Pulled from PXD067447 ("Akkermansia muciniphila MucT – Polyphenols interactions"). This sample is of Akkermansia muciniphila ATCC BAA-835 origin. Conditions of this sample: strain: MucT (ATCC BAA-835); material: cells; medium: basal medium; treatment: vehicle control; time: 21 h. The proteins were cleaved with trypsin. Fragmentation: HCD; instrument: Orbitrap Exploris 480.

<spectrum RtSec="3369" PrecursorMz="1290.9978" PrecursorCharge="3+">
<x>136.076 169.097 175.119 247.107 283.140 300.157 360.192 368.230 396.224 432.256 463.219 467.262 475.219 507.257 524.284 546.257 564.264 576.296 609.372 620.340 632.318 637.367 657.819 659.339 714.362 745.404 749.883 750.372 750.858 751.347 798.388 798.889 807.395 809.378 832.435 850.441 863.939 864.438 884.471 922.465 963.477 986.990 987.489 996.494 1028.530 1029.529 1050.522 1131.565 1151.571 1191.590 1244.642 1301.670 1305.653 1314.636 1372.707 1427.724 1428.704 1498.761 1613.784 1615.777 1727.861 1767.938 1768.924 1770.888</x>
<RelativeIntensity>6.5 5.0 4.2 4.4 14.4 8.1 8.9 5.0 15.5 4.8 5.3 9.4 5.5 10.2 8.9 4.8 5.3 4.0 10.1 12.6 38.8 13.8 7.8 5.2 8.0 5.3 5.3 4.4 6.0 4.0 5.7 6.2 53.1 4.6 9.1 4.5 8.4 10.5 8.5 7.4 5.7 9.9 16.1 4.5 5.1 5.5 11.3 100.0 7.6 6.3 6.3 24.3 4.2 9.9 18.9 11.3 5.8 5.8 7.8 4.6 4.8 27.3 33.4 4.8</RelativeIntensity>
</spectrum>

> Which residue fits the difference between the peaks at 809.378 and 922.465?
With a residue mass of 113.084, leucine or isoleucine (L/I) matches the gap of 113.087.

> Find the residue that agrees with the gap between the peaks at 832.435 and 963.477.
It works out to 131.042, which fits methionine (M) (residue mass 131.040).

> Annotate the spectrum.
175.12 -> y1+ +R, 432.26 -> y4+ +GTV, 632.32 -> y6+ +PC, 745.40 -> y7+ +I, 832.44 -> y8+ +S, 963.48 -> y9+ +M, 1131.57 -> y11+ +PA, 1244.64 -> y12+ +L, 1301.67 -> y13+ +G, 1372.71 -> y14+ +A, 1767.94 -> y18+, 884.47 -> y18++, 809.38 -> b8+, 922.47 -> b9+ +L, 1050.52 -> b10+ +Q, 1151.57 -> b11+ +T, 1314.64 -> b12+ +Y, 657.82 -> b12++, 1427.72 -> b13+ +L, 714.36 -> b13++, 1498.76 -> b14+ +A, 749.88 -> b14++, 1613.78 -> b15+ +D, 807.40 -> b15++, 863.94 -> b16++ +I, 798.39 -> b15-H2O++, 798.89 -> b15-NH3++, 986.99 -> b18-H2O++, 1305.65 -> b25-NH3++, 169.10 -> int. PA, 283.14 -> int. PAN, 300.16 -> int. ALD, 396.22 -> int. IPAN, 463.22 -> int. YLAD, 467.26 -> int. PANLA, 524.28 -> int. PANLAG, 136.08 -> Imm-Y, 864.44 -> b16++ iso1, 987.49 -> b18-H2O++ iso1

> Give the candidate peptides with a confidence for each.
IGDSALDHLQTYLADIYTIPANLAGLPAMSIPCGTVR, probability 99%

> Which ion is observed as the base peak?
The peak at m/z 1131.565 comes from y11+, that is, the last 11 residues (PAMSIPCGTVR), charge 1+.